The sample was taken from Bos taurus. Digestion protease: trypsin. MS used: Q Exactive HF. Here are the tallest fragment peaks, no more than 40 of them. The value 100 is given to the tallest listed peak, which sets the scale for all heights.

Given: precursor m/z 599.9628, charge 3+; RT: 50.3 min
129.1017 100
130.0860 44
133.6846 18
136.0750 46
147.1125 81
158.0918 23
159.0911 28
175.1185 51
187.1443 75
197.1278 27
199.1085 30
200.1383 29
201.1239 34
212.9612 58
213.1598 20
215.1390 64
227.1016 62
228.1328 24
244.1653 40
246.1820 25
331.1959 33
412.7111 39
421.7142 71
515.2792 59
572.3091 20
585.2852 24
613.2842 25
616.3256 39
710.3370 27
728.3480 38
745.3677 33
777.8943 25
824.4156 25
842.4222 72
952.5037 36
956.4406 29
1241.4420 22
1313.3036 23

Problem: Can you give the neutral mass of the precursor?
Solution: The expression (m/z − 1.00728) × 3 evaluates to 1796.867 Da.

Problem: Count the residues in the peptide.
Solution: Residues: 17.

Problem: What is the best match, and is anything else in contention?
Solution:
  TLEPEASLDPETPSPSK - 99%

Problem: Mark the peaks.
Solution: 129.1017: y1-H2O; 147.1125: y1; 187.1443: a2; 842.4222: y8; 421.7142: y8++; 215.1390: b2; 227.1016: internal EP; 515.2792: y5; 130.0860: y1-NH3; 616.3256: y6; 412.7111: y8-H2O++; 728.3480: b7; 201.1239: internal SL; 331.1959: y3; 745.3677: y7; 199.1085: internal TP; 710.3370: b7-H2O; 197.1278: b2-H2O; 613.2842: internal PEASLD; 824.4156: y8-H2O

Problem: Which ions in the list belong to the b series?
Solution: b2 and b7.

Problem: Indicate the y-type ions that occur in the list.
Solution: y1, y3, y5, y6, y7 and y8.

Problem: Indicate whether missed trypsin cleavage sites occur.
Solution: None.

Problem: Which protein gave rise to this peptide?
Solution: Ladinin 1 (LAD1, A0A3S5ZP82), residues 154 to 170.